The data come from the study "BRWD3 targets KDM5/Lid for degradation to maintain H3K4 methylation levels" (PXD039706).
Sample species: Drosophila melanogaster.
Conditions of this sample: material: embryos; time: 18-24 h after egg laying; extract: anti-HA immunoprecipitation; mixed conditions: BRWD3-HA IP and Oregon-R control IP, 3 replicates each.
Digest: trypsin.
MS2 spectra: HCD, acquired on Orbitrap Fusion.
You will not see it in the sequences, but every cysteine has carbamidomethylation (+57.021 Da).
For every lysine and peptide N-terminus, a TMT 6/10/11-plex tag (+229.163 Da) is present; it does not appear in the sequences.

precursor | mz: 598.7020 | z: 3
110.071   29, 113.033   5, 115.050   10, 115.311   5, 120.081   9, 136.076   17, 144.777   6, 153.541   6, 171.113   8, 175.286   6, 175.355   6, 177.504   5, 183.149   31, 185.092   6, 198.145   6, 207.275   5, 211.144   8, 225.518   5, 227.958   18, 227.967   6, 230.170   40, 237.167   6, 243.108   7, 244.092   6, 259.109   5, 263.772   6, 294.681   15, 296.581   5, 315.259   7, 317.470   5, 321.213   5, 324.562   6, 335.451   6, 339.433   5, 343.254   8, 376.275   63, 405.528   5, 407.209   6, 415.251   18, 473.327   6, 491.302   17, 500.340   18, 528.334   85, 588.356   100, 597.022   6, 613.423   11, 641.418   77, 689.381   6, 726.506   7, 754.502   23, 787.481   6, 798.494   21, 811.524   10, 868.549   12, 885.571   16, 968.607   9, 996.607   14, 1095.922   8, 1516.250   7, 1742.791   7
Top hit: ANIILGGQPLPDK
Probability correct: 0.99
Other candidates: none
Chemical formula: C76[13C]8H142N18[15N]2O22; Matched intensity: 68%; Bond coverage: 10 of 12; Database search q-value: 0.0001; Source protein: Succinate-semialdehyde dehydrogenase (Ssadh, Q9VBP6); Residues whose order the peaks leave open: A1-N2, P9-L10
Matched peaks: {"115.050": "int. GG", "171.113": "int. LG", "183.149": "int. PL-CO", "211.144": "int. PL", "230.170": "intact tag", "243.108": "int. GGQ", "294.681": "y3²⁺", "376.275": "y1", "415.251": "b2", "491.302": "y2", "500.340": "a3", "528.334": "b3", "588.356": "y3", "613.423": "a4", "641.418": "b4", "726.506": "a5", "754.502": "b5", "798.494": "y5", "811.524": "b6", "868.549": "b7", "968.607": "a8", "996.607": "b8"}